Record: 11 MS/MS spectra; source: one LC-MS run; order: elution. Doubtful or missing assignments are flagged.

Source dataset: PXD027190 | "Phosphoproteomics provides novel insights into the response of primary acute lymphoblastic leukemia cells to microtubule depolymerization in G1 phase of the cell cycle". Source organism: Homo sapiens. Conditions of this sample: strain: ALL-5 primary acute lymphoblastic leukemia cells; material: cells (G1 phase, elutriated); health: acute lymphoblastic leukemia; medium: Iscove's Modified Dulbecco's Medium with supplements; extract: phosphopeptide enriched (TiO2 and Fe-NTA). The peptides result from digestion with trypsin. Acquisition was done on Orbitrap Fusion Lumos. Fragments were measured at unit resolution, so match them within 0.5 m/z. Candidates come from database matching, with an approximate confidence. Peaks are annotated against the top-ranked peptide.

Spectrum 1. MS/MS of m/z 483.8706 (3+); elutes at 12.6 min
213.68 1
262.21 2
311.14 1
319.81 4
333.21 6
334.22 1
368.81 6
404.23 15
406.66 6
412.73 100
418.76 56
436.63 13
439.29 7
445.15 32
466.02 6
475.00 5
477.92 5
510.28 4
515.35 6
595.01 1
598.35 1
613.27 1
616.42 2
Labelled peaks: 333.21 y3+, 613.27 y5+, 368.81 b4++, 515.35 y5-H3PO4+, 616.42 y6-H3PO4+, 319.81 b4-H3PO4++, 510.28 b7-H3PO4++
Proposed peptides:
1) (tmt)-S(ph)HSDTS(ph)IASR (65%)
2) (tmt)-SHS(ph)DTS(ph)IASR (20%)
3) (tmt)-S(ph)HSDTSIAS(ph)R (5%)
The fragments leave the site open.

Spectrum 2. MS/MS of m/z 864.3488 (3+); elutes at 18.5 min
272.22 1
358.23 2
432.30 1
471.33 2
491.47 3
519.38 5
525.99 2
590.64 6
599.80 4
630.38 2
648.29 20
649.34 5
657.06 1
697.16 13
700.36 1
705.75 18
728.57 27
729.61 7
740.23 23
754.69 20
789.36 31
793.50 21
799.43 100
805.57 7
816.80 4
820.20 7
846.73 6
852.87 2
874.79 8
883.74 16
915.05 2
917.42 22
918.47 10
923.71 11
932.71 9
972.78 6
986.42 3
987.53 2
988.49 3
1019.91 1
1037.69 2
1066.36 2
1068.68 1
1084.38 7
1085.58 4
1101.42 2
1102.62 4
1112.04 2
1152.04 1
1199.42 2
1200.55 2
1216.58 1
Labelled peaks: 519.38 y4+, 648.29 y5+, 820.20 y7+, 917.42 y8+, 1084.38 y9+, 1199.42 y10+, 932.71 y15++, 728.57 b5+, 491.47 b7++, 697.16 b10++, 754.69 b11++, 986.42 y9-H3PO4+, 1066.36 y9-H2O+, 1101.42 y10-H3PO4+, 874.79 y14-H2O++, 590.64 b9-H3PO4++, 705.75 b11-H3PO4++, 883.74 y14++ or y15-H3PO4++, 649.34 y5+ iso1, 729.61 b5+ iso1, 918.47 y8+ iso1, 1200.55 y10+ iso1
Proposed peptides:
1) (tmt)-QLGAEPRS(ph)EDDS(ph)PGDESC(cam)PR (99%)

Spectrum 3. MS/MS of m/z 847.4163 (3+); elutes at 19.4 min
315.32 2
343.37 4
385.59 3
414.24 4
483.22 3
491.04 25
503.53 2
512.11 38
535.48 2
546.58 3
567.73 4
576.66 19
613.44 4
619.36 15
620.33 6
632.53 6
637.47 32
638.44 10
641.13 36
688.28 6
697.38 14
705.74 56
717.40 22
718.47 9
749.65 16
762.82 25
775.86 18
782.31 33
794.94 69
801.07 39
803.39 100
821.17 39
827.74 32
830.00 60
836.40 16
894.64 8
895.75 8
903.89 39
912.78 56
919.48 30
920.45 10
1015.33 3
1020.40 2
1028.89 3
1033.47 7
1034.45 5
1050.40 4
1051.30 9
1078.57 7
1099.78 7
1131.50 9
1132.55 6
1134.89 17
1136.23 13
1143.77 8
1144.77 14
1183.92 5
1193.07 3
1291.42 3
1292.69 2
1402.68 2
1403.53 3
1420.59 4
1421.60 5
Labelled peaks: 717.40 y5+, 919.48 y7+, 1131.50 y9+, 1099.78 y18++, 343.37 b1+, 414.24 b2+, 613.44 b4+, 512.11 b7++, 576.66 b8++, 641.13 b9++, 705.74 b10++, 912.78 b14++, 619.36 y5-H3PO4+, 1033.47 y9-H3PO4+, 1420.59 y12-H3PO4+, 1015.33 y17-H3PO4++, 1050.40 y18-H3PO4++, 1134.89 b18-H3PO4++, 315.32 a1+, 620.33 y5-H3PO4+ iso1, 718.47 y5+ iso1, 920.45 y7+ iso1, 1132.55 y9+ iso1
Proposed peptides:
1) (tmt)-IAAQRPREEEPDSDYS(ph)VIR (80%)
2) (tmt)-IAAQRPREEEPDS(ph)DYSVIR (20%)
The fragments leave the site open.

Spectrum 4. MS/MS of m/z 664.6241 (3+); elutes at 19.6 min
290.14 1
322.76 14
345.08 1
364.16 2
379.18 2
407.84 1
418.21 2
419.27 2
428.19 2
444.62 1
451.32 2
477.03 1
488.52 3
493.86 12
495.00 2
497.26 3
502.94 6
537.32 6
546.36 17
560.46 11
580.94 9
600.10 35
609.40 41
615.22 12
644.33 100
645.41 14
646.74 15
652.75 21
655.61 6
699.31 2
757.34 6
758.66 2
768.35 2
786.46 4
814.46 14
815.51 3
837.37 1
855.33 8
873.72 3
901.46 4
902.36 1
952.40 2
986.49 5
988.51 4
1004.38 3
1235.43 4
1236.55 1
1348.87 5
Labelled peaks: 418.21 y3+, 644.33 y5+, 322.76 y5++, 757.34 y6+, 814.46 y7+, 901.46 y8+, 988.51 y9+, 560.46 y10++, 699.31 b4+, 786.46 b5+, 1004.38 b7+, 546.36 b8++, 1235.43 b10+, 855.33 b6-H2O+, 986.49 b7-H2O+, 497.26 b8-H3PO4++, 537.32 b8-H2O++, 580.94 b9-H2O++, 609.40 b10-H2O++, 645.41 y5+ iso1, 815.51 y7+ iso1, 902.36 y8+ iso1, 1236.55 b10+ iso1
Proposed peptides:
1) (tmt)-SNS(ph)TSSMSSGLPEQDR (45%)
2) (tmt)-S(ph)NSTSSMSSGLPEQDR (40%)
3) (tmt)-SNST(ph)SSMSSGLPEQDR (5%)
The fragments leave the site open.

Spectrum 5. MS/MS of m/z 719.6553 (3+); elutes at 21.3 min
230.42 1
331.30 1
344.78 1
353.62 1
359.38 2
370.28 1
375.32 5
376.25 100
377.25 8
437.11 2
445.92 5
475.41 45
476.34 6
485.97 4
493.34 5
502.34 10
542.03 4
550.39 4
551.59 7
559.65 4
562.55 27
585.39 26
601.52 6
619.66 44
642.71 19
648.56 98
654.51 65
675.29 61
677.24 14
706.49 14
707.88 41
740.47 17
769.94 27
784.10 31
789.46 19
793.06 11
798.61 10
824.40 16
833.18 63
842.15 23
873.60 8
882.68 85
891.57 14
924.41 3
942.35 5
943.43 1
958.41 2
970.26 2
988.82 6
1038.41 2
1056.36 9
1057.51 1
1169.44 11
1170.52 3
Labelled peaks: 376.25 y1+, 475.41 y2+, 562.55 y3+, 619.66 y4+, 706.49 y5+, 551.59 y8++, 331.30 b1+, 502.34 b3+, 942.35 b7+, 1056.36 b8+, 1169.44 b9+, 585.39 b9++, 769.94 b12++, 842.15 b14++, 891.57 b15++, 601.52 y4-H2O+, 445.92 y7-H3PO4++, 559.65 y9-H3PO4++, 924.41 b7-H2O+, 958.41 b8-H3PO4+, 1038.41 b8-H2O+, 677.24 b11-H3PO4++, 789.46 b13-H2O++, 793.06 b14-H3PO4++, 833.18 b14-H2O++, 882.68 b15-H2O++, 798.61 b13++ or b5+, 377.25 y1+ iso1, 476.34 y2+ iso1, 943.43 b7+ iso1, 1057.51 b8+ iso1, 1170.52 b9+ iso1
Proposed peptides:
1) (tmt)-TGNES(ph)GSNLS(ph)DSGSVK(tmt) (80%)
2) (tmt)-TGNESGS(ph)NLS(ph)DSGSVK(tmt) (10%)
The fragments leave the site open.

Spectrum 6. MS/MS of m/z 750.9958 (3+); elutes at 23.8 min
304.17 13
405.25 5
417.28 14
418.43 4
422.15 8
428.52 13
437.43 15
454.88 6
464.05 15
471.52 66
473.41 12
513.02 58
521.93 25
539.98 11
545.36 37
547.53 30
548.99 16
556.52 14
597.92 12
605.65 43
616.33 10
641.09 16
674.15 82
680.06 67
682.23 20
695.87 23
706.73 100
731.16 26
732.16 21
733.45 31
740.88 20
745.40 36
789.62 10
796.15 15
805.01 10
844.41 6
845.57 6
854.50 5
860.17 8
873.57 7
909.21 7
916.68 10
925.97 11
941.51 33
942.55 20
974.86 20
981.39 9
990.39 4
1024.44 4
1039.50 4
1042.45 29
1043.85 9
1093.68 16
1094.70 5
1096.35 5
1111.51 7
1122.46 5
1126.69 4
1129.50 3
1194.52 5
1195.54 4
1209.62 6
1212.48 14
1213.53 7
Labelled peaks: 304.17 y2+, 417.28 y3+, 545.36 y4+, 674.15 y5+, 745.40 y6+, 844.41 y7+, 941.51 y8+, 471.52 y8++, 1042.45 y9+, 521.93 y9++, 1129.50 y10+, 1122.46 b8+, 1209.62 b9+, 605.65 b9++, 789.62 b13++, 974.86 b16++, 1212.48 b10-H3PO4+, 805.01 b14-H3PO4++, 556.52 b9-H3PO4++ or y10-H2O++, 418.43 y3+ iso1, 942.55 y8+ iso1, 1213.53 b10-H3PO4+ iso1
Proposed peptides:
1) (tmt)-S(ph)PSDSS(ph)TASTPVAEQIER (20%)
2) (tmt)-SPSDS(ph)S(ph)TASTPVAEQIER (15%)
3) (tmt)-S(ph)PSDS(ph)STASTPVAEQIER (10%)
4) (tmt)-S(ph)PSDSSTAST(ph)PVAEQIER (10%)
The fragments leave the site open.

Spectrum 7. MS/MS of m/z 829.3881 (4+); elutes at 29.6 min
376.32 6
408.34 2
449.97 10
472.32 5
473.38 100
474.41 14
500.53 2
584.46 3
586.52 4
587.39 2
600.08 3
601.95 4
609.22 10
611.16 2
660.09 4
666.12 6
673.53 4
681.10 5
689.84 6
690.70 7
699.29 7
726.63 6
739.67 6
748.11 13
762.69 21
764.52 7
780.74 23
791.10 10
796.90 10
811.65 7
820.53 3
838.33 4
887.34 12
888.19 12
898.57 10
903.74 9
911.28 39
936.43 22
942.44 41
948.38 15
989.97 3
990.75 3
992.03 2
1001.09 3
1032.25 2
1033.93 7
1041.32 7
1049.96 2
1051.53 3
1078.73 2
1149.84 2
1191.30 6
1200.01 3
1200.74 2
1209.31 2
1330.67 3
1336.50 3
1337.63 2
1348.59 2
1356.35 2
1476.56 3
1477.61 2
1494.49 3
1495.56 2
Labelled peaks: 376.32 y1+, 473.38 y2+, 586.52 y3+, 673.53 y4+, 898.57 y6+, 449.97 y6++, 609.22 y9++, 762.69 y12++, 911.28 y15++, 989.97 y17++, 1336.50 b10+, 1494.49 b12+, 1049.96 b18++, 584.46 b4-H2O+, 1476.56 b12-H2O+, 887.34 b15-H2O++, 1001.09 b18-H3PO4++, 1200.01 b21-H2O++, 474.41 y2+ iso1, 587.39 y3+ iso1, 1337.63 b10+ iso1, 1477.61 b12-H2O+ iso1, 1495.56 b12+ iso1
Proposed peptides:
1) (tmt)-TASISS(ph)S(ph)PSEGTPTVGSYGC(cam)TPQSLPK(tmt) (30%)
2) (tmt)-TASIS(ph)SS(ph)PSEGTPTVGSYGC(cam)TPQSLPK(tmt) (15%)
3) (tmt)-TAS(ph)ISSS(ph)PSEGTPTVGSYGC(cam)TPQSLPK(tmt) (10%)
4) (tmt)-TASISSS(ph)PS(ph)EGTPTVGSYGC(cam)TPQSLPK(tmt) (10%)
The fragments leave the site open.

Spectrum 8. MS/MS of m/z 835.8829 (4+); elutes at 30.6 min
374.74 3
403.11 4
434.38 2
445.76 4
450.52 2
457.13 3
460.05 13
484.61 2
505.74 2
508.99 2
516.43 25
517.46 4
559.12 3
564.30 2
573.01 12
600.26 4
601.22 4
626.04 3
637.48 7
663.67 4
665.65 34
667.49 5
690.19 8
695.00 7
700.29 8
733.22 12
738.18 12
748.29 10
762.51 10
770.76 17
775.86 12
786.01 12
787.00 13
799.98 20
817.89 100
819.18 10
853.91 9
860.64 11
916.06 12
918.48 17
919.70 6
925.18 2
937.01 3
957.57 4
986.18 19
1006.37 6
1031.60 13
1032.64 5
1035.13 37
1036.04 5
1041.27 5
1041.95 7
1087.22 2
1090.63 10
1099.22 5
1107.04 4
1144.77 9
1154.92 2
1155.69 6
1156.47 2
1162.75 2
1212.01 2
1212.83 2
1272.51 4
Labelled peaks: 860.64 y12++, 1006.37 y14++, 1035.13 y15++, 1099.22 y16++, 733.22 y16+++, 1155.69 y17++, 770.76 y17+++, 457.13 b2+, 918.48 b7+, 460.05 b7++, 1031.60 b8+, 1144.77 b9+, 573.01 b9++, 916.06 y13-H2O++, 957.57 y14-H3PO4++, 986.18 y15-H3PO4++, 1087.22 b18-H3PO4++, 516.43 a3+ or b8++, 665.65 b11++ or y14-H2O+++, 738.18 b12-H2O++ or y17-H3PO4+++, 748.29 b5+ or y10++, 1032.64 b8+ iso1
Proposed peptides:
1) (tmt)-VQSGM(ox)GLILQGYES(ph)GS(ph)EEEGEIHEK(tmt) (70%)
2) (tmt)-VQSGM(ox)GLILQGY(ph)ES(ph)GSEEEGEIHEK(tmt) (15%)
3) (tmt)-VQSGM(ox)GLILQGY(ph)ESGS(ph)EEEGEIHEK(tmt) (15%)
The fragments leave the site open.

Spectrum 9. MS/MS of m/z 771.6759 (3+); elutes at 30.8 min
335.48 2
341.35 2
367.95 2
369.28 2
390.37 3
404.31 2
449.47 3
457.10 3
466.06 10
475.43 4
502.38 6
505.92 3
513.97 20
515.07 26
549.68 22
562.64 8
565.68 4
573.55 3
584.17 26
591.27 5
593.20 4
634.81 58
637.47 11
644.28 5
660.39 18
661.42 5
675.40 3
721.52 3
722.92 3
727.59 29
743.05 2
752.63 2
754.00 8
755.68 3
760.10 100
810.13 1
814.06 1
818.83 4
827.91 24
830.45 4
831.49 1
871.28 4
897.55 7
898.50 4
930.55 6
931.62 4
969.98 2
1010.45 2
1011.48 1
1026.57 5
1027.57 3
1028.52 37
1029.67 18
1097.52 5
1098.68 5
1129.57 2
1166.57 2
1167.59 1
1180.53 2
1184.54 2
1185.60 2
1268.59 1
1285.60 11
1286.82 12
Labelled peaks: 502.38 y3+, 660.39 y5+, 830.45 y7+, 1028.52 y9+, 515.07 y9++, 1129.57 y10+, 644.28 y12++, 637.47 b3+, 897.55 b5+, 1026.57 b6+, 513.97 b6++, 1097.52 b7+, 549.68 b7++, 1184.54 b8+, 1285.60 b9+, 404.31 y3-H3PO4+, 475.43 y4-H3PO4+, 675.40 y6-H3PO4+, 930.55 y9-H3PO4+, 466.06 y9-H3PO4++, 1166.57 b8-H2O+, 661.42 y5+ iso1, 831.49 y7+ iso1, 898.50 b5+ iso1, 1027.57 b6+ iso1, 1029.67 y9+ iso1, 1167.59 b8-H2O+ iso1, 1185.60 b8+ iso1
Proposed peptides:
1) (tmt)-EMFPYEASTPTGISAS(ph)C(cam)R (95%)

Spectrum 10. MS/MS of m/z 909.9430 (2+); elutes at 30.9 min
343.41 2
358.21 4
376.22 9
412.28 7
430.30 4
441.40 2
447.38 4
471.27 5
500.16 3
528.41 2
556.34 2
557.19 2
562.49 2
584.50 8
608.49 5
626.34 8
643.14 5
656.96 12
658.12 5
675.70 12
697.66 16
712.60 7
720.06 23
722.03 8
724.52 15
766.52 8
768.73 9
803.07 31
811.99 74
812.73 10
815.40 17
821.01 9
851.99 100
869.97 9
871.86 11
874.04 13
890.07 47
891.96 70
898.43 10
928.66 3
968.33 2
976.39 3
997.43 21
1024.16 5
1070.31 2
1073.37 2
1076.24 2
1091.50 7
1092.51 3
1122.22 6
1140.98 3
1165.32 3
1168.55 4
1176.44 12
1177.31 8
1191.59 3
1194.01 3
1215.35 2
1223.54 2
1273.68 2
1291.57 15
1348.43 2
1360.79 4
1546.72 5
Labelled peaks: 441.40 y3+, 528.41 y4+, 724.52 y6+, 584.50 b3+, 697.66 b4+, 768.73 b5+, 928.66 b6+, 343.41 y3-H3PO4+, 430.30 y4-H3PO4+, 1273.68 b9-H2O+, 1360.79 b10-H2O+
Proposed peptides:
1) (tmt)-QILIAC(cam)S(ph)PVSS(ph)VR (70%)
2) (tmt)-QILIAC(cam)S(ph)PVS(ph)SVR (30%)
The fragments leave the site open.

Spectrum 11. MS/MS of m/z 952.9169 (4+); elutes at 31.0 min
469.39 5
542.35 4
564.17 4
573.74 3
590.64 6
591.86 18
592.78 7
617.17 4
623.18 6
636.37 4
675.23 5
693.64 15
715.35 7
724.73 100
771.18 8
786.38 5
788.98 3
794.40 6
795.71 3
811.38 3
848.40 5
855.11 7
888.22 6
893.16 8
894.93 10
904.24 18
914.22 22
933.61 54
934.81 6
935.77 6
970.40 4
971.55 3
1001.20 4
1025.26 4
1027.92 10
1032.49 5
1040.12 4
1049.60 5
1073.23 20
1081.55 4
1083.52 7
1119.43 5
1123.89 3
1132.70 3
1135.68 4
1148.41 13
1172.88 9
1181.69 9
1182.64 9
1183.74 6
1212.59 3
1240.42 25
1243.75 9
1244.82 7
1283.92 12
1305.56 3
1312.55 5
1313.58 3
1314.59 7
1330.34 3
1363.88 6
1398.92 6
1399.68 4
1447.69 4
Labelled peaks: 636.37 y5+, 693.64 y6+, 794.40 y7+, 1182.64 y10+, 591.86 y10++, 1447.69 y13+, 724.73 y13++, 1027.92 y19++, 1148.41 y22++, 1240.42 y24++, 1283.92 y25++, 1363.88 y26++, 970.40 b7+, 1083.52 b8+, 1243.75 b9+, 1132.70 b21-H3PO4++, 1172.88 b21-H2O++, 1183.74 y10+ iso1, 1244.82 b9+ iso1
Proposed peptides:
1) (tmt)-QASTGS(ph)ELC(cam)SPSPGSGSFGEEPPAPQYTGPFC(cam)GR (50%)
2) (tmt)-QAS(ph)TGSELC(cam)SPSPGSGSFGEEPPAPQYTGPFC(cam)GR (25%)
3) (tmt)-QAST(ph)GSELC(cam)SPSPGSGSFGEEPPAPQYTGPFC(cam)GR (10%)
The fragments leave the site open.